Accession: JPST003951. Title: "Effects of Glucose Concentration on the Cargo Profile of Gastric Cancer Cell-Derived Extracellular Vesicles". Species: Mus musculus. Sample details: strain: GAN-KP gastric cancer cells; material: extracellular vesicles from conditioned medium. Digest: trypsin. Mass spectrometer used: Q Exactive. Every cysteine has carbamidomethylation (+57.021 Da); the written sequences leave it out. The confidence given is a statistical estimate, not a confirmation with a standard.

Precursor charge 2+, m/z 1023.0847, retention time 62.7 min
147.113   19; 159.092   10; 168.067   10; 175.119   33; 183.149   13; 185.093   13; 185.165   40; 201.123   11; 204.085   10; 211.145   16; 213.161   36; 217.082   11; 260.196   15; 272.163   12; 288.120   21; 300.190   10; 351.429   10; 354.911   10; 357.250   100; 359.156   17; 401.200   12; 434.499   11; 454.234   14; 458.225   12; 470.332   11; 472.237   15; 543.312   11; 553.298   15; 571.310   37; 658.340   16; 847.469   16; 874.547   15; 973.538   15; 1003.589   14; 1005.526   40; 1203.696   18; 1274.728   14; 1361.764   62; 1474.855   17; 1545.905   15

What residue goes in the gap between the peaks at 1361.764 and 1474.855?
They sit 113.091 apart, and that matches leucine or isoleucine (L/I) (residue mass 113.084).

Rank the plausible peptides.
VLSEAAISASLEKFEIPLK [0.99]

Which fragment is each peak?
- 147.113: y1
- 183.149: internal-IP-CO
- 185.165: a2
- 201.123: internal-LS
- 211.145: internal-IP
- 213.161: b2
- 217.082: internal-SE
- 260.196: y2
- 272.163: internal-AIS
- 288.120: internal-SEA
- 300.190: b3
- 357.250: y3
- 359.156: internal-SEAA
- 470.332: y4
- 543.312: a6
- 553.298: b6-H2O
- 571.310: b6
- 874.547: y7
- 973.538: y18(2+)
- 1003.589: y8
- 1203.696: y10
- 1274.728: y11
- 1361.764: y12
- 1474.855: y13
- 1545.905: y14

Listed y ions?
y1, y2, y3, y4, y7, y8, y10, y11, y12, y13, y14 and y18.